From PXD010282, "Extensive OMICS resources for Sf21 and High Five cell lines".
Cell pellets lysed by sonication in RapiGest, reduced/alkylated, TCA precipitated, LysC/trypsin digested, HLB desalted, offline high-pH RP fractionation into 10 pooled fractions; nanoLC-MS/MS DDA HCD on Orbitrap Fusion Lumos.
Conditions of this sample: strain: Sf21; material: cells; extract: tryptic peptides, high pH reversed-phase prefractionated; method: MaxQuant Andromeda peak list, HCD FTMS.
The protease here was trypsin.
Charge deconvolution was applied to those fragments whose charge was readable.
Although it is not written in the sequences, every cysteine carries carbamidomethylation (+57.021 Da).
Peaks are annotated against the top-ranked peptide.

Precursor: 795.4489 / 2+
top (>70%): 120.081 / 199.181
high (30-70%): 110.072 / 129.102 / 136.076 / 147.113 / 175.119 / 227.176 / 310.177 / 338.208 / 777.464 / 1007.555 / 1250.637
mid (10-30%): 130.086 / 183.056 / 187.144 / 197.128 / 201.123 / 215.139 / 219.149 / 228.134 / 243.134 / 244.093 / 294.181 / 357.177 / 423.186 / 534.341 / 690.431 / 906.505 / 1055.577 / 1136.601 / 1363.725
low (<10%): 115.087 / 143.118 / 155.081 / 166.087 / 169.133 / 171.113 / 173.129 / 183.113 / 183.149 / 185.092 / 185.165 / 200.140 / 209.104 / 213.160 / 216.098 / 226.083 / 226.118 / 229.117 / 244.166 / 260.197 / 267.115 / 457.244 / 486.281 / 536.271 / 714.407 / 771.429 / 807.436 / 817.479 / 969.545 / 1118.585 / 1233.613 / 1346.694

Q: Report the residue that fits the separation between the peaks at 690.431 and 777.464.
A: Difference 87.033, in line with serine (S) (residue mass 87.032).

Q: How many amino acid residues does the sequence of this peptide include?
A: 14 residues in total.

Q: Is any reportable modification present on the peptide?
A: No, none to report.

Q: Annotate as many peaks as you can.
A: {"y1": 175.119, "y4": 534.341, "y6": 690.431, "y7": 777.464, "y8": 906.505, "y9": 1007.555, "y10": 1136.601, "y11": 1250.637, "y12": 1363.725, "b2": 227.176, "y10-H2O": 1118.585, "y11-NH3": 1233.613, "y12-NH3": 1346.694, "a2": 199.181, "LV-CO internal": 185.165, "LN-CO internal": 200.140, "LV internal": 213.160, "NE-CO internal": 216.098, "NE-H2O internal": 226.083, "LN internal": 228.134, "NE internal": 244.093, "LNE internal": 357.177, "imm F": 120.081}

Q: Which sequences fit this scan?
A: LLLNETESGVFLVR
Conf.: confident, 99%

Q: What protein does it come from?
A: Adapter molecule Crk (LOC118280697, A0A9R0DJG1, Spodoptera frugiperda), residues 31 to 44; the same sequence is also encoded elsewhere (other genes: 1).

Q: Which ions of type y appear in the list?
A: y1, y4, y6, y7, y8, y9, y10, y11 and y12.

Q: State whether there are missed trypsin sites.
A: No missed cleavages.